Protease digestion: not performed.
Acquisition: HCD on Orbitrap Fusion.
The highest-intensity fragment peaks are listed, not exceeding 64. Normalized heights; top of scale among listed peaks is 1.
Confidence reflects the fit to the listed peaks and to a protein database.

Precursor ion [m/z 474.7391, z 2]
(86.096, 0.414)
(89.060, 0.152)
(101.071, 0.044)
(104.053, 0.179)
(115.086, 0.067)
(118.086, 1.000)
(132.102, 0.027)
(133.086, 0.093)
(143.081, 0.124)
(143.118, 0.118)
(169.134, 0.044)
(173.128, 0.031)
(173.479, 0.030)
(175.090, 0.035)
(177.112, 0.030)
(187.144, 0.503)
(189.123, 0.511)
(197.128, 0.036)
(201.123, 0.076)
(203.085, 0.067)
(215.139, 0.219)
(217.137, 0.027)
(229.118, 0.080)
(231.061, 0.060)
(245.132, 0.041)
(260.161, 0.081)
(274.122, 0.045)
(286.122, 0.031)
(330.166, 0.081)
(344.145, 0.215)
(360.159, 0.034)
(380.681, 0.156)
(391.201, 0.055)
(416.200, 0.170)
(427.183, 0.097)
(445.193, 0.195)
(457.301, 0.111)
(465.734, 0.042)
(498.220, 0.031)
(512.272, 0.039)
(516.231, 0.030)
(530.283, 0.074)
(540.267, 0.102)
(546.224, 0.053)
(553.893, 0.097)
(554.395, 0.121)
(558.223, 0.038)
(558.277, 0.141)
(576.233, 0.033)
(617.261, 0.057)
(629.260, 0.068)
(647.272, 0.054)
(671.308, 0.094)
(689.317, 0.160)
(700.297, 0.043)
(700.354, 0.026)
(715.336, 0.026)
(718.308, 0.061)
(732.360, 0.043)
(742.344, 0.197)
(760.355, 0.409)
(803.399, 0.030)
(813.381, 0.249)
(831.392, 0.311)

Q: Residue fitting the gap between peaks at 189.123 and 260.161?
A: Gap 71.038: alanine (A), residue mass 71.037.

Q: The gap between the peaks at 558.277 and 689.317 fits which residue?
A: Gap of 131.040 observed, consistent with residue mass 131.040 for methionine (M).

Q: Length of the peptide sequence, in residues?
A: 9 amino acid residues.

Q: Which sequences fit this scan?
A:
- TLDDIMAAV | near certain

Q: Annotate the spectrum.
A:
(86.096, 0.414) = L/I immonium
(89.060, 0.152) = ?
(101.071, 0.044) = ?
(104.053, 0.179) = M immonium
(115.086, 0.067) = int. AA-CO
(118.086, 1.000) = y1
(132.102, 0.027) = ?
(133.086, 0.093) = ?
(143.081, 0.124) = int. AA
(143.118, 0.118) = ?
(169.134, 0.044) = ?
(173.128, 0.031) = ?
(173.479, 0.030) = ?
(175.090, 0.035) = int. MA-CO
(177.112, 0.030) = ?
(187.144, 0.503) = a2
(189.123, 0.511) = y2
(197.128, 0.036) = b2-H2O
(201.123, 0.076) = int. LD-CO
(203.085, 0.067) = int. MA
(215.139, 0.219) = b2
(217.137, 0.027) = int. IM-CO
(229.118, 0.080) = int. LD
(231.061, 0.060) = int. DD
(245.132, 0.041) = int. IM
(260.161, 0.081) = y3
(274.122, 0.045) = int. MAA
(286.122, 0.031) = ?
(330.166, 0.081) = b3
(344.145, 0.215) = int. LDD
(360.159, 0.034) = int. DIM
(380.681, 0.156) = ?
(391.201, 0.055) = y4
(416.200, 0.170) = ?
(427.183, 0.097) = b4-H2O
(445.193, 0.195) = b4
(457.301, 0.111) = ?
(465.734, 0.042) = parent-H2O++
(498.220, 0.031) = ?
(512.272, 0.039) = ?
(516.231, 0.030) = ?
(530.283, 0.074) = a5
(540.267, 0.102) = b5-H2O
(546.224, 0.053) = ?
(553.893, 0.097) = ?
(554.395, 0.121) = ?
(558.223, 0.038) = ?
(558.277, 0.141) = b5
(576.233, 0.033) = ?
(617.261, 0.057) = ?
(629.260, 0.068) = ?
(647.272, 0.054) = ?
(671.308, 0.094) = b6-H2O
(689.317, 0.160) = b6
(700.297, 0.043) = ?
(700.354, 0.026) = ?
(715.336, 0.026) = ?
(718.308, 0.061) = ?
(732.360, 0.043) = a7
(742.344, 0.197) = b7-H2O
(760.355, 0.409) = b7
(803.399, 0.030) = a8
(813.381, 0.249) = b8-H2O
(831.392, 0.311) = b8